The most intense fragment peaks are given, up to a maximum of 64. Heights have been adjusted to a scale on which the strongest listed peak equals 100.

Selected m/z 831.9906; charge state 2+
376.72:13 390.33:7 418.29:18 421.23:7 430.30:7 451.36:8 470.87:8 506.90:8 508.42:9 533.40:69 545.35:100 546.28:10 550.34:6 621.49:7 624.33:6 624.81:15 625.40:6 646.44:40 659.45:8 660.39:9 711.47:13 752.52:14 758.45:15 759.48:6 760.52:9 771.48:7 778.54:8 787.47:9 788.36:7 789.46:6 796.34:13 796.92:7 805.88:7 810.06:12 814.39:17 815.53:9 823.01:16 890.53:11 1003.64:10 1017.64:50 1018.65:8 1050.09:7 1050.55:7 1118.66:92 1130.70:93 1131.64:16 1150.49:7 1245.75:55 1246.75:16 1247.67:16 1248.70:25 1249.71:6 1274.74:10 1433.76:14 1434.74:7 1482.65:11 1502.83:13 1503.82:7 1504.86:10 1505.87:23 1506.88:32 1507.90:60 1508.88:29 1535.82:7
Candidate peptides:
1. (tmtpro)-IDLPFIDGVTLR (99%)
Mods: a TMTpro tag on the N-terminus
Chemical formula: C71[13C]7H128N16[15N]2O21
Calculated monoisotopic mass: 1661.9677 Da
Precursor error: -0.6 ppm
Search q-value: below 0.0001
Source protein: Uncharacterized protein (KY5_8128c, A0A291QNK3)
Species: Streptomyces formicae
Neutral mass: 1661.967 Da
Residues the ladder does not order: P4-F5, G8-V9, T10-R12
Identified fragments:
376.72 13 ?
390.33 7 a1
418.29 18 b1
421.23 7 ?
430.30 7 ?
451.36 8 ?
470.87 8 ?
506.90 8 ?
508.42 9 ?
533.40 69 b2
545.35 100 y5
546.28 10 y5+i
550.34 6 ?
621.49 7 ?
624.33 6 ?
624.81 15 ?
625.40 6 ?
646.44 40 b3
659.45 8 ?
660.39 9 y6
711.47 13 ?
752.52 14 ?
758.45 15 ?
759.48 6 ?
760.52 9 ?
771.48 7 ?
778.54 8 ?
787.47 9 ?
788.36 7 ?
789.46 6 ?
796.34 13 ?
796.92 7 ?
805.88 7 ?
810.06 12 ?
814.39 17 ?
815.53 9 ?
823.01 16 precursor-18^2
890.53 11 b5
1003.64 10 b6
1017.64 50 y9
1018.65 8 y9+i
1050.09 7 ?
1050.55 7 ?
1118.66 92 b7
1130.70 93 y10
1131.64 16 y10+i
1150.49 7 ?
1245.75 55 y11
1246.75 16 y11+i
1247.67 16 ?
1248.70 25 ?
1249.71 6 ?
1274.74 10 b9
1433.76 14 ?
1434.74 7 ?
1482.65 11 ?
1502.83 13 ?
1503.82 7 ?
1504.86 10 ?
1505.87 23 ?
1506.88 32 ?
1507.90 60 ?
1508.88 29 ?
1535.82 7 ?

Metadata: Sampled organism(s): Streptomyces formicae. Recorded for this sample: material: whole-cell biomass; medium: SFM agar; time: 5 days growth. The digesting enzyme was trypsin. Fragmentation was carried out by CID, with Orbitrap Eclipse as the instrument. Fragment tolerance: 0.5 m/z.